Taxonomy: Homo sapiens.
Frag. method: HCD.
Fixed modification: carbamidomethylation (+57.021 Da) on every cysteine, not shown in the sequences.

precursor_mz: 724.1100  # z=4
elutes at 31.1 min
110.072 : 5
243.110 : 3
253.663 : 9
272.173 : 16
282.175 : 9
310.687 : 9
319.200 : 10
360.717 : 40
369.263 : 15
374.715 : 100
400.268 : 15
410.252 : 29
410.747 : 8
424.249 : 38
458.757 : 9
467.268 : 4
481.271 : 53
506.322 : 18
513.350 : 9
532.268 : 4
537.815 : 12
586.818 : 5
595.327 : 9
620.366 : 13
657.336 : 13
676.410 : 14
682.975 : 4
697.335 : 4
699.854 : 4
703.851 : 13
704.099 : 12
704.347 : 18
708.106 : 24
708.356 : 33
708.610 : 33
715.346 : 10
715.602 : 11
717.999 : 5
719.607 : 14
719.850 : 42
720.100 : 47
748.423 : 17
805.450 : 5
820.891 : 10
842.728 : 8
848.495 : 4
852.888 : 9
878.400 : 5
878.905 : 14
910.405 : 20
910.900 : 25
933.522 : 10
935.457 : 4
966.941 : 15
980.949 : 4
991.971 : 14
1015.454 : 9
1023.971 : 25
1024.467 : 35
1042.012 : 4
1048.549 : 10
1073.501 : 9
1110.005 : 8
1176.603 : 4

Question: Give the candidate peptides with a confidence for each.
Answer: RLVHGGQVNLDM(+15.99)EDHQDQEYIKPR [secure]

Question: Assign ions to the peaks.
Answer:
- y2, 272.173
- y3, 400.268
- y4, 513.350
- y5, 676.410
- y6, 805.450
- y7, 933.522
- y7^2, 467.268
- y8, 1048.549
- y9, 1176.603
- y10^2, 657.336
- y13^2, 852.888
- y14^2, 910.405
- y15^2, 966.941
- y16^2, 1023.971
- y16^3, 682.975
- y17^2, 1073.501
- b3, 369.263
- b4, 506.322
- b4^2, 253.663
- b5^2, 282.175
- b6, 620.366
- b6^2, 310.687
- b7, 748.423
- b7^2, 374.715
- b8^2, 424.249
- b9^2, 481.271
- b10^2, 537.815
- b11^2, 595.327
- b17^2, 980.949
- y13-CH4SO^2, 820.891
- y14-CH4SO^2, 878.400
- y16-CH4SO^2, 991.971
- y16-NH3^2, 1015.454
- b11-NH3^2, 586.818
- precursor-CH4SO^4, 708.106
- precursor-H2O^4, 719.607
- precursor-NH3^4, 719.850
- int. GGQ, 243.110
- imm H, 110.072
- precursor-CH4SO^4 isotope, 708.356
- precursor-CH4SO^4 2nd isotope, 708.610
- precursor-NH3^4 isotope, 720.100
- y14^2 isotope, 910.900
- y16^2 isotope, 1024.467

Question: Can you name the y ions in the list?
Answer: y2, y3, y4, y5, y6, y7, y8, y9, y10, y13, y14, y15, y16 and y17.

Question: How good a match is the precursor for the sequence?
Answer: Calc. m/z 724.1057, error +5.9 ppm.